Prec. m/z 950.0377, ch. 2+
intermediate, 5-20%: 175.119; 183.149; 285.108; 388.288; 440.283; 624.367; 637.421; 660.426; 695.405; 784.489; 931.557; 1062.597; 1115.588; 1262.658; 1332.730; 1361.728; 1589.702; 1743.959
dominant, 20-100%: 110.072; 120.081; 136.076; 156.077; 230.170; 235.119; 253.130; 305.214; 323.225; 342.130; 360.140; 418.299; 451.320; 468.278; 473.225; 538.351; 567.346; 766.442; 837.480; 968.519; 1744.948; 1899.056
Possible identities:
#1 (+304.21)-YVGAAAMFFVSK(+304.21): almost certain, 99%
Modifications: a TMTpro tag on the N-terminus and a TMTpro tag on K12
Elemental formula: C78[13C]14H141N15[15N]4O21S
Theoretical neutral mass: 1898.0621 Da
Bond coverage: 11 of 11
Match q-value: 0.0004
Protein's organism: Python bivittatus
Residues whose order the peaks leave open: none
Fragment ions:
ion	m/z
y_1	451.32
y_2	538.35
y_3	637.42
y_4	784.49
y_5	931.56
y_6	1062.60
y_10	1332.73
b_1	468.28
b_2	567.35
b_3	624.37
b_4	695.41
b_5	766.44
b_6	837.48
b_7	968.52
b_8	1115.59
b_9	1262.66
b_10	1361.73
a_1	440.28
F immonium	120.08
Y immonium	136.08
intact tag	305.21

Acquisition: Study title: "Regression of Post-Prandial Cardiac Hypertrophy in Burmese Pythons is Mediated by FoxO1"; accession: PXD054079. Sample from Python bivittatus. Recorded for this sample: material: heart ventricle tissue; mixed: pooled feeding timepoints (TMT multiplex). Protease used: trypsin. Data were collected on Q Exactive HF-X. The peak lists were processed by MaxQuant, which moves fragments of known charge to their 1+ m/z.